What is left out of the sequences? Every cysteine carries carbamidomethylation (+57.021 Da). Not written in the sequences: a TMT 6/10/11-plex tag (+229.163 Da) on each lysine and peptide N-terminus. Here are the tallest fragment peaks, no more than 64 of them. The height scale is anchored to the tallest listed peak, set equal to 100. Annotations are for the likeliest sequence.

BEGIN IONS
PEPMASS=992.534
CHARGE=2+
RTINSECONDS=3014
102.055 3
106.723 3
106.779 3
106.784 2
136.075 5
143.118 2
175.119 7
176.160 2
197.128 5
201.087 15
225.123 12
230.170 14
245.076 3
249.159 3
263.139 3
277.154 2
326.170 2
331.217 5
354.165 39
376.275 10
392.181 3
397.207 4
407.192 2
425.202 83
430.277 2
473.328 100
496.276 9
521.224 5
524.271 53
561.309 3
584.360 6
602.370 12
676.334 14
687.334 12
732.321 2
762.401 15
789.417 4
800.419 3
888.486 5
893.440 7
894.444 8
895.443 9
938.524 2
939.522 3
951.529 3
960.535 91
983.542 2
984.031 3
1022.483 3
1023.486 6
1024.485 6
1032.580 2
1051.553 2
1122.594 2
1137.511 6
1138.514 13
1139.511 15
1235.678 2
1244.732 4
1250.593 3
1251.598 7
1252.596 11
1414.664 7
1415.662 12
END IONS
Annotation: 102.055 imm E | 136.075 imm Y | 175.119 y1 | 230.170 intact tag | 331.217 b1 | 561.309 b3 | 676.334 b4 | 789.417 b5 | 888.486 b6 | 960.535 parent-64^2+ | 1032.580 y9-64 | 1051.553 b7 | 1122.594 b8 | 1235.678 b9 | 1244.732 y11-64
Peptide call: TTEDIVYALQTM(ox)VVR
Match confidence: 0.90
PTMs: oxidation on M12
Matched intensity: 23%
Backbone bonds with an ion: 9 of 14
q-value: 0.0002
From protein: Methylthioribose-1-phosphate isomerase (mtnA, A0A6P1ZH20)
Location: 33-47
Precursor neutral mass: 1983.053 Da
Order taken from the database: T2-E3, Q10-V14

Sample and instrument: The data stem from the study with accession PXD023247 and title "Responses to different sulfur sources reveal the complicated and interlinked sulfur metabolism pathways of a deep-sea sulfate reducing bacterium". The sample was taken from Oceanidesulfovibrio marinus. Cells lysed by sonication in 8 M urea; reduced, alkylated, trypsin digested; TMT labelled, pooled; high-pH reverse-phase fractionation; nanoLC-MS/MS on Q Exactive Plus, NSI positive mode, data-dependent acquisition. Sample conditions: run type: fraction series; strain: CS1; material: cells. For digestion, trypsin was used. Measured on Q Exactive Plus (HCD).